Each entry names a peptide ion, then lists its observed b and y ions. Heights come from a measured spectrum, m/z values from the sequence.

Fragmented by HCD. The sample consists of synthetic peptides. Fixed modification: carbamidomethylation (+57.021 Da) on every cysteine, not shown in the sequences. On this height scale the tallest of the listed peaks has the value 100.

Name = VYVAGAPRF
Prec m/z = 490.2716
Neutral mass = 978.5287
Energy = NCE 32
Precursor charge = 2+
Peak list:
263.14 (65) [b2]
362.21 (9) [b3]
419.24 (7) [y3]
490.28 (6) [y4]
547.30 (54) [y5]
618.34 (99) [y6]
717.40 (100) [y7]
880.47 (13) [y8]

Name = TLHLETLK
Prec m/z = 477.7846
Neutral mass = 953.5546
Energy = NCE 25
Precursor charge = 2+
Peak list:
147.11 (8) [y1]
215.14 (9) [b2]
260.20 (1) [y2]
352.20 (11) [b3]
361.24 (3) [y3]
370.72 (100) [y6²⁺]
427.26 (9) [y7²⁺]
465.28 (2) [b4]
490.29 (5) [y4]
594.32 (4) [b5]
603.37 (16) [y5]
695.37 (3) [b6]
740.43 (30) [y6]
808.46 (2) [b7]

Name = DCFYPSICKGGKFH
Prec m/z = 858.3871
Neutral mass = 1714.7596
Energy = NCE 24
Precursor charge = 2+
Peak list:
156.08 (40) [y1]
276.06 (31) [b2]
303.15 (12) [y2]
423.13 (65) [b3]
545.28 (7) [y5]
565.79 (37) [y10²⁺]
586.20 (19) [b4]
647.32 (32) [y11²⁺]
720.86 (12) [y12²⁺]
780.85 (7) [b13²⁺]
800.87 (30) [y13²⁺]
833.41 (15) [y7]
1033.52 (6) [y9]
1130.58 (100) [y10]
1293.64 (8) [y11]

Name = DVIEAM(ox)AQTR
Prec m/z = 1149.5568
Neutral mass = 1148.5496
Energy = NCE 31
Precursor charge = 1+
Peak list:
175.12 (100) [y1]
215.10 (20) [b2]
276.17 (36) [y2]
328.19 (43) [b3]
404.23 (25) [y3]
457.23 (41) [b4]
475.26 (59) [y4]
528.27 (64) [b5]
675.30 (25) [b6]
693.33 (91) [y6]
1034.53 (66) [y9]

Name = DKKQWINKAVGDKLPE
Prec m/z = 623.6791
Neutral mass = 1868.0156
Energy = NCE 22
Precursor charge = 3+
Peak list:
148.06 (31) [y1]
244.13 (9) [b2]
245.11 (100) [y2]
358.20 (9) [y3]
372.22 (3) [b3]
478.77 (3) [y9²⁺]
500.28 (3) [b4]
521.30 (31) [b8²⁺]
535.80 (9) [y10²⁺]
556.81 (34) [b9²⁺]
592.34 (6) [y11²⁺]
601.32 (3) [y5]
606.35 (37) [b10²⁺]
634.86 (6) [b11²⁺]
658.34 (20) [y6]
685.38 (6) [y12²⁺]
692.37 (3) [b12²⁺]
749.41 (9) [y13²⁺]
756.42 (14) [b13²⁺]
757.41 (14) [y7]
799.45 (6) [b6]
812.96 (91) [b14²⁺]
813.45 (83) [y14²⁺]
828.45 (14) [y8]

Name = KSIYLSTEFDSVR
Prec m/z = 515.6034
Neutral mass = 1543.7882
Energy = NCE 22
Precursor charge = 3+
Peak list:
175.12 (6) [y1]
238.63 (2) [y4²⁺]
274.19 (5) [y2]
303.19 (4) [b5²⁺]
312.16 (42) [y5²⁺]
329.22 (5) [b3]
346.70 (5) [b6²⁺]
361.22 (26) [y3]
376.68 (5) [y6²⁺]
427.21 (19) [y7²⁺]
461.75 (7) [b8²⁺]
470.72 (9) [y8²⁺]
476.25 (67) [y4]
492.28 (21) [b4]
527.26 (2) [y9²⁺]
535.28 (2) [b9²⁺]
592.80 (2) [b10²⁺]
605.37 (29) [b5]
608.80 (2) [y10²⁺]
623.31 (100) [y5]
692.40 (17) [b6]
752.36 (25) [y6]
793.45 (15) [b7]
853.41 (8) [y7]
922.49 (28) [b8]
940.44 (4) [y8]

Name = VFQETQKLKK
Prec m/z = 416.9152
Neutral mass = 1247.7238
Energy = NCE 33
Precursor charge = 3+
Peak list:
147.11 (94) [y1]
247.14 (14) [b2]
275.21 (57) [y2]
373.25 (13) [y6²⁺]
375.20 (6) [b3]
388.29 (28) [y3]
437.77 (7) [y7²⁺]
501.80 (23) [y8²⁺]
516.39 (35) [y4]
575.33 (61) [y9²⁺]
644.45 (13) [y5]
745.49 (62) [y6]
874.54 (100) [y7]
1002.59 (12) [y8]

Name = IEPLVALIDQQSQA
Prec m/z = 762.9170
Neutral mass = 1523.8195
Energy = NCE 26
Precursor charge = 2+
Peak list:
218.11 (37) [y2]
243.13 (37) [b2]
305.15 (41) [y3]
340.19 (19) [b3]
433.20 (32) [y4]
453.27 (31) [b4]
552.34 (54) [b5]
561.26 (16) [y5]
623.38 (85) [b6]
676.29 (53) [y6]
736.46 (100) [b7]
789.37 (27) [y7]
849.54 (37) [b8]
902.46 (24) [y8]
973.49 (25) [y9]

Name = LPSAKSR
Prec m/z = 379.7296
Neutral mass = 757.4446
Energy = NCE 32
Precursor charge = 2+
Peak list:
175.12 (27) [y1]
211.14 (4) [b2]
262.15 (7) [y2]
274.66 (11) [y5²⁺]
323.19 (96) [y6²⁺]
390.25 (9) [y3]
461.28 (27) [y4]
548.32 (100) [y5]
645.37 (37) [y6]

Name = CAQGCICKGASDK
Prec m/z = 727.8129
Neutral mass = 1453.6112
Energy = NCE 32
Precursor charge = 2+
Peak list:
147.11 (22) [y1]
232.08 (52) [b2]
262.14 (19) [y2]
349.17 (33) [y3]
360.13 (47) [b3]
417.16 (13) [b4]
420.21 (8) [y4]
477.23 (50) [y5]
548.25 (6) [y10²⁺]
577.19 (8) [b5]
605.33 (24) [y6]
612.28 (22) [y11²⁺]
647.80 (16) [y12²⁺]
765.36 (44) [y7]
878.44 (20) [y8]
1035.42 (4) [b9]
1038.47 (20) [y9]
1095.49 (100) [y10]
1106.45 (7) [b10]
1223.55 (27) [y11]
1294.59 (6) [y12]
1308.51 (11) [b12]

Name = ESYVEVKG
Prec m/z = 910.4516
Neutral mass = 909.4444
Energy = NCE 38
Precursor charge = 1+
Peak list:
204.13 (66) [y2]
217.08 (20) [b2]
303.20 (35) [y3]
380.15 (100) [b3]
432.25 (25) [y4]
479.21 (61) [b4]
608.26 (40) [b5]

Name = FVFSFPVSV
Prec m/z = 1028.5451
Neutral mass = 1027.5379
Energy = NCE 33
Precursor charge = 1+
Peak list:
205.12 (25) [y2]
247.14 (100) [b2]
304.19 (8) [y3]
394.21 (23) [b3]
401.24 (98) [y4]
481.24 (19) [b4]
548.31 (16) [y5]
725.37 (1) [b6]